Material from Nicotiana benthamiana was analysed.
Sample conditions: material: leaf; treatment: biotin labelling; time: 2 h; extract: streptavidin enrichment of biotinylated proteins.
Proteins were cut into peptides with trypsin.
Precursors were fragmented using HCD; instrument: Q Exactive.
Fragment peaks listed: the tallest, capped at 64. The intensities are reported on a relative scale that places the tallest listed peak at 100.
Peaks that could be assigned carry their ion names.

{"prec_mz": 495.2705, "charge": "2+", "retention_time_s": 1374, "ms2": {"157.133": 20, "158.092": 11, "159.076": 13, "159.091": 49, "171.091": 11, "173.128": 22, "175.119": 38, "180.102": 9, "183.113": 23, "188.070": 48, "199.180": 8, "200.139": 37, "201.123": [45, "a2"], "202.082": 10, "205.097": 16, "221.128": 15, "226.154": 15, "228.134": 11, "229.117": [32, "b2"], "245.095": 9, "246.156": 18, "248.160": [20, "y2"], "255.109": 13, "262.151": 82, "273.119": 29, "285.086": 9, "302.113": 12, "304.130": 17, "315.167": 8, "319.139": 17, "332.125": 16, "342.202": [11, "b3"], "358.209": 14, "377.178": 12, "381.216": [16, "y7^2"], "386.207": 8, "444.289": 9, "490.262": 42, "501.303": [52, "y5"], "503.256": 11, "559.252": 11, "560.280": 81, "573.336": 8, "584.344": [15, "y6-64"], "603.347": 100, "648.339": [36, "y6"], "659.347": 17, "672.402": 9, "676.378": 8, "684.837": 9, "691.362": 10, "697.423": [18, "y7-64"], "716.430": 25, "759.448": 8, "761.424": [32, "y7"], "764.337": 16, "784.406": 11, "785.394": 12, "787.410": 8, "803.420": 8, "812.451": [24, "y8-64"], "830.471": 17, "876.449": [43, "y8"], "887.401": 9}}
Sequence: LDLM[Oxidation]GPVTK
Probability correct: 0.99
Formula: C43H76N10O14S | Calculated monoisotopic mass: 988.5263 Da | Error: +0.1 ppm | Share of listed intensity explained: 25% | Cleavages seen: 5 of 8 | Order not fixed by the main ion series: G5-V7, T8-K9